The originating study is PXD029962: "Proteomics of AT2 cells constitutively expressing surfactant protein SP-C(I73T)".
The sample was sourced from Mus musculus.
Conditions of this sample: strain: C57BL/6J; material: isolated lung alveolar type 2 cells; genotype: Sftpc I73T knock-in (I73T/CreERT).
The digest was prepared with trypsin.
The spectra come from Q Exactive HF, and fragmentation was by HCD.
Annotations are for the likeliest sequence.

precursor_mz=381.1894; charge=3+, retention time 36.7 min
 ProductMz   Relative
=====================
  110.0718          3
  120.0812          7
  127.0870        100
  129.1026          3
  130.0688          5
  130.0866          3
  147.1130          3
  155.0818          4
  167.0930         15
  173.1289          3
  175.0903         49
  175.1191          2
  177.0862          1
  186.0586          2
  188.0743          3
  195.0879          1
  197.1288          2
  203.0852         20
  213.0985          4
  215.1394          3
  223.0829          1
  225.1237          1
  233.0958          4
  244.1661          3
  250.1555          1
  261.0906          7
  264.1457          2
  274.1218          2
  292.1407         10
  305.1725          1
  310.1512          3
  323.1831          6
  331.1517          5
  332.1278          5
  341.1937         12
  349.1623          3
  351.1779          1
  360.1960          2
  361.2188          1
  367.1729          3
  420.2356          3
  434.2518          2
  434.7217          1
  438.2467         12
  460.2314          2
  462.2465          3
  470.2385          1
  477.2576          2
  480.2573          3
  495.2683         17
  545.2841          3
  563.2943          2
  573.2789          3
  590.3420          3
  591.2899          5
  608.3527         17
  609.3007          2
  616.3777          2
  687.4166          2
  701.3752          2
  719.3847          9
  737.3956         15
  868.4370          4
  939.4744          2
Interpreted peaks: 110.0718 = immonium H, 127.0870 = GP-CO internal, 129.1026 = y1-H2O+, 130.0866 = y1-NH3+, 147.1130 = y1+, 155.0818 = GP internal, 175.0903 = a2+, 203.0852 = b2+, 233.0958 = ME-CO internal, 261.0906 = ME internal, 264.1457 = PH(cam)-CO internal, 274.1218 = b3+, 292.1407 = PH(cam) internal, 323.1831 = y2-H2O+, 332.1278 = AME internal, 341.1937 = y2+, 349.1623 = GPH(cam) internal, 360.1960 = y6-H2O++, 420.2356 = y3-H2O+, 434.7217 = y7++, 438.2467 = y3+, 462.2465 = LGPH(cam) internal, 470.2385 = y8++, 477.2576 = y4-H2O+, 495.2683 = y4+, 608.3527 = y5+, 719.3847 = y6-H2O+, 737.3956 = y6+, 868.4370 = y7+, 939.4744 = y8+
Plausible peptides:
1. AMAMELGPH(cam)K (prob. 90%)
Monoisotopic mass: 1140.5420 Da; Intensity explained: 76%; Cleavages seen: 8 of 9; From protein: Carbonyl reductase [NADPH] 2 (Cbr2, P08074); Protein's organism: Mus musculus